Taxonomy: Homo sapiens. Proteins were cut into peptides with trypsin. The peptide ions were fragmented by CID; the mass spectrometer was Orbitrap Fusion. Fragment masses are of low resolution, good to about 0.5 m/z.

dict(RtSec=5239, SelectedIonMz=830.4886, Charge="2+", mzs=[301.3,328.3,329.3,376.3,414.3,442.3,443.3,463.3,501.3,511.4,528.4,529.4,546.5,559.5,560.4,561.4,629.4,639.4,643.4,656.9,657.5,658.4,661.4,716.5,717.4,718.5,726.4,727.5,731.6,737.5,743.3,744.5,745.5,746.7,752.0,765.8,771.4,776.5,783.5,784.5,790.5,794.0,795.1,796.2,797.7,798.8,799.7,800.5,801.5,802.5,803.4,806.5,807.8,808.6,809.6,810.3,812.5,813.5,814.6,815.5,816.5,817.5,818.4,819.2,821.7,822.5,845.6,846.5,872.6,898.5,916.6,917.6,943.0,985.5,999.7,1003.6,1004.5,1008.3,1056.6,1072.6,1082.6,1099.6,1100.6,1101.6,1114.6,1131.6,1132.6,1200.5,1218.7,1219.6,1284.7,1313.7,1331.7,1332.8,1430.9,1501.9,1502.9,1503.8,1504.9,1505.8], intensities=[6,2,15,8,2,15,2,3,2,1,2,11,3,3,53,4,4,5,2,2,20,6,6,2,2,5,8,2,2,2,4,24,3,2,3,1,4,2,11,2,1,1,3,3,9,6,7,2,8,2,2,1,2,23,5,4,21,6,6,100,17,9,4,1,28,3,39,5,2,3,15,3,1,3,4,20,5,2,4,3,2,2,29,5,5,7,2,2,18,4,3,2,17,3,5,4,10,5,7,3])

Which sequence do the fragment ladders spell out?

The precursor appears at m/z 830.4886 with charge 2+; its neutral mass is 1658.963 Da.

y ions, from the C-terminus, starting at water plus a proton (19.018):
y1 376.3: +357.3 = K(+229.16)
y2 463.3: +87.0 = S
y3 560.4: +97.1 = P
y4 661.4: +101.0 = T
y5 718.5: +57.1 = G
y6 815.5: +97.0 = P
y7 916.6: +101.1 = T
y8 1003.6: +87.0 = S
y9 1131.6: +128.0 = Q
y10 1218.7: +87.1 = S
y11 1331.7: +113.0 = L/I
From the last y ion to the intact peptide (MH+): 328.3 = V with the terminal +229.16

b-ion series, N-terminus onward, starting at 1.007 (a proton):
b1 329.3: +328.3 = V with the terminal +229.16
b2 442.3: +113.0 = L/I
b3 529.4: +87.1 = S
b4 657.5: +128.1 = Q
b5 744.5: +87.0 = S
b6 845.6: +101.1 = T
b8 999.7: +154.1 = tentatively G + P, order unknown
b9 1100.6: +100.9 = T
b11 1284.7: +184.1 = tentatively A + L/I, or P + S, order unknown
Remaining mass between the last b ion and MH+ - H2O: 357.3 = K(+229.16)

The peptide [TMT6plex]-VLSQSTPGTPSK[TMT6plex] is the match, with a theoretical mass of 1658.961 Da. Telling L from I takes more than these masses.

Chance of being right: 99%
Fragment ions: y1 (376.3); y2 (463.3); y3 (560.4); y4 (661.4); y5 (718.5); y6 (815.5); y7 (916.6); y8 (1003.6); y9 (1131.6); y10 (1218.7); y11 (1331.7); b1 (329.3); b2 (442.3); b3 (529.4); b4 (657.5); b5 (744.5); b6 (845.6); b8 (999.7); b9 (1100.6); b11 (1284.7); y7-H2O (898.5); y8-H2O (985.5); y9-NH3 (1114.6); b4-H2O (639.4); b5-H2O (726.4); b9-H2O (1082.6); a1 (301.3); a4 (629.4); a5 (716.5); a9 (1072.6); prec-H2O(2+) (821.7); b2+i (443.3); y3+i (561.4); b4+i (658.4); b5+i (745.5); y6+i (816.5); b6+i (846.5); y7+i (917.6); y8+i (1004.5); b9+i (1101.6); y9+i (1132.6); y10+i (1219.6); y11+i (1332.8)